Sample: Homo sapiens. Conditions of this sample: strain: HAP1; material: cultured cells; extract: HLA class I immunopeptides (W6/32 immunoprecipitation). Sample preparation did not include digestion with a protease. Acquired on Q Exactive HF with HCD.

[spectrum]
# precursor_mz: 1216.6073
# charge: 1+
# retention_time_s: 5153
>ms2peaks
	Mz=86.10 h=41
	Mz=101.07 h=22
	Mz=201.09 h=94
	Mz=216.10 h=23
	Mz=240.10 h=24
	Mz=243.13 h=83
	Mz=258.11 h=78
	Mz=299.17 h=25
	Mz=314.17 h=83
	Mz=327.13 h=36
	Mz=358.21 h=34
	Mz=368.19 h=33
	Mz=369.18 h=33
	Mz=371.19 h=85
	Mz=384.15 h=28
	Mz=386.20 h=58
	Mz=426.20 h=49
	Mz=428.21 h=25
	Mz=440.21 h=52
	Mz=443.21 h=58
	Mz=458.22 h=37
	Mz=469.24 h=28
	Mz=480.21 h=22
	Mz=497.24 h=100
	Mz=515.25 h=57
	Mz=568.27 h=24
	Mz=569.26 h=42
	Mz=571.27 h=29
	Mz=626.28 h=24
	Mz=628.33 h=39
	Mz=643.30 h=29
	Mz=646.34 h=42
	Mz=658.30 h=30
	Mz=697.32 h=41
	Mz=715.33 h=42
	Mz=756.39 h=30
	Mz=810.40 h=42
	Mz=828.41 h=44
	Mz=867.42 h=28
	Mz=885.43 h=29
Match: AELEQSGLGAEL (0.99)
PTMs: none
Error: +1.4 ppm
Explained intensity: 63%
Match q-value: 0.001
Protein match: ATP synthase mitochondrial F1 complex assembly factor 1 (ATPAF1, Q5TC12)
Protein positions: 308-319
Organism: Homo sapiens
Measured neutral mass: 1215.600 Da
Order not shown by the fragments: A1-E2, A10-L12
Fragment matches: 86.10 [L/I immonium] | 101.07 [Q immonium] | 201.09 [b2] | 240.10 [internal-GAE-H2O] | 243.13 [y2-H2O] | 258.11 [internal-GAE] | 299.17 [internal-GLGA] | 314.17 [b3] | 371.19 [y4-H2O] | 386.20 [internal-QSGL] | 443.21 [b4] | 458.22 [internal-LEQS] | 571.27 [b5] | 628.33 [y7-H2O] | 646.34 [y7] | 658.30 [b6] | 697.32 [b7-H2O] | 715.33 [b7] | 756.39 [y8-H2O] | 810.40 [b8-H2O] | 828.41 [b8] | 867.42 [b9-H2O] | 885.43 [b9]